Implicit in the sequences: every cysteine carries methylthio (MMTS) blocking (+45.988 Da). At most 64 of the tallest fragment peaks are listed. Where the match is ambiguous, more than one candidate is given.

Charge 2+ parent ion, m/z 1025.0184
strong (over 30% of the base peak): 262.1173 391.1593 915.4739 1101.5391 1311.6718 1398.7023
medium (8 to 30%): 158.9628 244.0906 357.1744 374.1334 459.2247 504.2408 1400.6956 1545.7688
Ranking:
  FNELFSPIGEPTQEEALK: 90%
Modifications: none
Protein: Vacuolar protein sorting-associated protein 9 (VPS9, P54787)
Residues: 370-387
Taxon: Saccharomyces cerevisiae
Observed mass: 2048.022 Da
Fragment ions:
mz,ion
1311.6718,y(12)
391.1593,b(3)
915.4739,y(8)
1398.7023,y(13)
1101.5391,y(10)
262.1173,b(2)
357.1744,int(NEL)
1545.7688,y(14)
504.2408,b(4)
244.0906,int(NE)
374.1334,b(3)-NH3

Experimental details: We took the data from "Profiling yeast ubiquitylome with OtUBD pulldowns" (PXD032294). Taxonomy: Saccharomyces cerevisiae. Experimental condition: material: whole cell lysate, affinity pulldown eluate; medium: YPD; time: mid-exponential phase. The enzyme used for digestion was trypsin. MS used: Q Exactive.